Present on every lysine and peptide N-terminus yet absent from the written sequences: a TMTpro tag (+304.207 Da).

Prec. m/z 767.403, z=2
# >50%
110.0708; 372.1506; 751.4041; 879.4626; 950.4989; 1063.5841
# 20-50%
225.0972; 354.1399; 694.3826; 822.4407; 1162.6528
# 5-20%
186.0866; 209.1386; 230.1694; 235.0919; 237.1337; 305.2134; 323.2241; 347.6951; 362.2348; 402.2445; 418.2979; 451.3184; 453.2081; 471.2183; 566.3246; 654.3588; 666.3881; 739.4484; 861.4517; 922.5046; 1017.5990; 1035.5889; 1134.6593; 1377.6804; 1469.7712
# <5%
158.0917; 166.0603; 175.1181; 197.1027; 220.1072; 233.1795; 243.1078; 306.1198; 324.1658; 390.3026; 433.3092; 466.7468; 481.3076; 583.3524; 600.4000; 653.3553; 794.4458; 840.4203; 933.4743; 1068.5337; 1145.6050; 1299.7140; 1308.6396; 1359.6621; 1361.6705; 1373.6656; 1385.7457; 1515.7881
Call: GFGQGAGALVHSE (almost certain)
Modified residues: only the fixed ones; Calculated monoisotopic mass: 1532.7908 Da; Share of listed intensity explained: 82%; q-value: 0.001; Source protein: Cysteine and glycine-rich protein 1 (Csrp1, P97315); Residues: 181-193; Observed mass: 1532.791 Da; Order taken from the database: F2-G3, S12-E13
Assignments:
mz,ion
235.0919,y2
372.1506,y3
471.2183,y4
840.4203,y9
362.2348,b1
566.3246,b3
694.3826,b4
751.4041,b5
822.4407,b6
879.4626,b7
950.4989,b8
1063.5841,b9
1162.6528,b10
1299.7140,b11
354.1399,y3-H2O
453.2081,y4-H2O
861.4517,b7-H2O
933.4743,b8-NH3
481.3076,a2
666.3881,a4
794.4458,a6
922.5046,a8
1035.5889,a9
1134.6593,a10
158.0917,internal-GQ-CO
186.0866,internal-GQ
197.1027,internal-HS-CO
209.1386,internal-VH-CO
225.0972,internal-HS
237.1337,internal-VH
243.1078,internal-GQG
324.1658,internal-VHS
110.0708,imm H
305.2134,whole tag

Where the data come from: The specimen is from Mus musculus. Sample details: strain: C57BL/6J; genotype: wild type; mixed in run: ages 6, 15, 24 and 30 months. The proteins had been digested by trypsin. Tandem mass spectra were obtained on Orbitrap Fusion Lumos.